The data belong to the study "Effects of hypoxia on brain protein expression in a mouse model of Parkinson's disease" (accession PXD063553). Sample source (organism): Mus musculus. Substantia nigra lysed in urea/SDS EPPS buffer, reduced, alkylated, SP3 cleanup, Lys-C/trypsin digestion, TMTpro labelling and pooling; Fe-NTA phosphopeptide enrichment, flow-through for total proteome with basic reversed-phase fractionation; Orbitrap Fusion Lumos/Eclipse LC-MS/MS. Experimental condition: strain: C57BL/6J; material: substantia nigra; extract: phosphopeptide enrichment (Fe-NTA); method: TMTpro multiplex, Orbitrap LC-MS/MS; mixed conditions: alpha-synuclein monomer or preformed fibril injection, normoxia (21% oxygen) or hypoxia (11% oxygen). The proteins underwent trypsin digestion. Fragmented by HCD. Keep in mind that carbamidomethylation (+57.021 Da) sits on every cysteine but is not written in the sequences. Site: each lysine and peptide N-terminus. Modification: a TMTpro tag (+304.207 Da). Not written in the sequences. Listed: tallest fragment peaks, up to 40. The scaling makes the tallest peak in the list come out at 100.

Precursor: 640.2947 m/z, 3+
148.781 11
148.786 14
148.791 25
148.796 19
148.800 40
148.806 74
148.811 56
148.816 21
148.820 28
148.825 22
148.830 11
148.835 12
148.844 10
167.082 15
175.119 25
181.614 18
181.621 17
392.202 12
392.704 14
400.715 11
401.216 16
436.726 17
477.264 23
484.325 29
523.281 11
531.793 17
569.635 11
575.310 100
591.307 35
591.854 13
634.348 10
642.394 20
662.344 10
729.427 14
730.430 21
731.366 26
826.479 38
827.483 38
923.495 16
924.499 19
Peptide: GDNAS[Phospho]PS[Phospho]PSGTPLVR, 99%
Mods: phosphorylation on S5 and phosphorylation on S7
Theoretical neutral mass: 1917.8559 Da
Explained intensity: 29%
Observed mass: 1917.862 Da
Ion assignments:
- 827.48: y8 isotope
- 826.48: y8
- 591.31: b3
- 484.33: y4
- 731.37: b5-H3PO4
- 175.12: y1
- 477.26: b2
- 642.39: y6
- 729.43: y7
- 634.35: a4
- 662.34: b4